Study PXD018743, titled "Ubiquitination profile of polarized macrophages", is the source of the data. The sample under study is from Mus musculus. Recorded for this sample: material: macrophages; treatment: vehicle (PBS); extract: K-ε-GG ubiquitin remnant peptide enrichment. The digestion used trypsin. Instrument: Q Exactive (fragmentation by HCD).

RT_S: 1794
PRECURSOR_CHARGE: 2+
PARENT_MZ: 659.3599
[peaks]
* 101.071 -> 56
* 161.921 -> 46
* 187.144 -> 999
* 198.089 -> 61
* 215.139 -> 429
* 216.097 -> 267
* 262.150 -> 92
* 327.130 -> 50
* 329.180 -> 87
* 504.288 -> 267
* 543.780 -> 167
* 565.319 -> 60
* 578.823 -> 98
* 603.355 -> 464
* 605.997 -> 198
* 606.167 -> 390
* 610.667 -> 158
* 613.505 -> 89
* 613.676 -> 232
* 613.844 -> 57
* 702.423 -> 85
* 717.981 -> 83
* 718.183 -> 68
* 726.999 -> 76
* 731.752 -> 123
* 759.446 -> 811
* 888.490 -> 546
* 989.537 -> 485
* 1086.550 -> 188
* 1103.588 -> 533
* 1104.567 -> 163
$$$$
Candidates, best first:
1) TLNTEGVVK(gg)SR [high]
Formula: C54H96N18O20; Matched intensity: 74%; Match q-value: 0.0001; Protein's organism: Mus musculus; Precursor neutral mass: 1316.705 Da; Residues whose order the peaks leave open: T1-L2, S10-R11
Ion assignments:
mz,ion
187.14,a2
198.09,int(NT-18)
215.14,b2
216.10,int(NT)
262.15,y2
329.18,b3
504.29,y3
543.78,y9-17^2
603.36,y4
702.42,y5
759.45,y6
888.49,y7
989.54,y8
1086.55,y9-17
1103.59,y9